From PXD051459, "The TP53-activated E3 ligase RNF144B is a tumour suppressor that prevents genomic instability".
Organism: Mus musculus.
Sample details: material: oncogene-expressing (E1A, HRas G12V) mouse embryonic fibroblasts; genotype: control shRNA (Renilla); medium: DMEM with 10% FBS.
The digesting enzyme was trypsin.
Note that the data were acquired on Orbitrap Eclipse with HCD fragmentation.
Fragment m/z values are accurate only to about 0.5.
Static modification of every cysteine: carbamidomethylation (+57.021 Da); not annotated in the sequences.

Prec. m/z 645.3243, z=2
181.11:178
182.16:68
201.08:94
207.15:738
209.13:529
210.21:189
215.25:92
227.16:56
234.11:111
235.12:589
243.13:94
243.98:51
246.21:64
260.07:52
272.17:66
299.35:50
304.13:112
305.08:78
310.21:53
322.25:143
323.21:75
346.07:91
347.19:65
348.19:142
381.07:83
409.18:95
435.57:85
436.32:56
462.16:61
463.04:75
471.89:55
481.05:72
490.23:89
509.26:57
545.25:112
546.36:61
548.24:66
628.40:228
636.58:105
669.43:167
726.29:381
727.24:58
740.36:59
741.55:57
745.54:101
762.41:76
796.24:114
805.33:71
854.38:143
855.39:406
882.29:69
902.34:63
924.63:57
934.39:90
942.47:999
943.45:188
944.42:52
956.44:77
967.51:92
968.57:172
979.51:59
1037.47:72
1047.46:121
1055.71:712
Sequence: AYLSEGPYYVK
Probability: 99%
Formula: C62H88N12O18; Calculated monoisotopic mass: 1288.6340 Da; Precursor mass error: +0.1 ppm; Matched intensity: 50%; Bond coverage: 7 of 10; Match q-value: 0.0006; Protein: 26S proteasome non-ATPase regulatory subunit 5 (Psmd5, Q8BJY1); Location: 483-493; Organism: Mus musculus; Precursor neutral mass: 1288.634 Da
Marked peaks: 246.21 = y2, 409.18 = y3, 669.43 = y5, 726.29 = y6, 855.39 = y7, 942.47 = y8, 471.89 = y8^2, 1055.71 = y9, 235.12 = b2, 348.19 = b3, 1037.47 = y9-18, 207.15 = a2, 636.58 = p-18^2, 727.24 = y6+i, 943.45 = y8+i